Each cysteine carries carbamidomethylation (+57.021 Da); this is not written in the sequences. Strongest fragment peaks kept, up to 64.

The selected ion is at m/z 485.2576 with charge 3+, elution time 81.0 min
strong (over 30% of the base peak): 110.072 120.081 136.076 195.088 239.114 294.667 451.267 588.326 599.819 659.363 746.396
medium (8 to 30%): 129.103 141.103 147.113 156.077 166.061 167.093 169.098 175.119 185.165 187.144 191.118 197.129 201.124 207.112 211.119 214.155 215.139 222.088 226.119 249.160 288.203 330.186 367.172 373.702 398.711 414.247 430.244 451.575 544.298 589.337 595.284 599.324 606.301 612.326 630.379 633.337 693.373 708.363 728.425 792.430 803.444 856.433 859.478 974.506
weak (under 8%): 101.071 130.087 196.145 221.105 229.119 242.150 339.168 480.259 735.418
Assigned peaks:
y1 +R: 175.12
y2 +L: 288.20
y3 +Y: 451.27
y4 +H: 588.33
y4++: 294.67
y5 +A: 659.36
y5++: 330.19
y6 +S: 746.40
y6++: 373.70
y7 +L: 859.48
y7++: 430.24
y8 +D: 974.51
y9++ +L: 544.30
y11+++ +HQ: 451.58
b2 +TH: 239.11
b3 +Q: 367.17
b4 +L: 480.26
b5 +D: 595.28
b6 +L: 708.36
y10-H2O++: 599.32
y10-NH3++: 599.82
b2-H2O: 221.11
a2: 211.12
int LS: 201.12
int QL-CO: 214.16
int LD: 229.12
int QL: 242.15
immonium Q: 101.07
immonium H: 110.07
immonium Y: 136.08
Plausible peptides: {"THQLDLSAHYLR": "near certain, 99%"}
Modified residues: none
Error: +2.5 ppm
Intensity explained: 61%
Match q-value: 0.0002
Protein match: TIAM Rac1 associated GEF 1 (TIAM1, A0A8V0Y5Z4)

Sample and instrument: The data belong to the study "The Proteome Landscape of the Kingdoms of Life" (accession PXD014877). Sample details: organism: Gallus gallus; fraction: high-pH fraction 7. The proteins underwent trypsin digestion. Instrument: Q Exactive (fragmentation by HCD).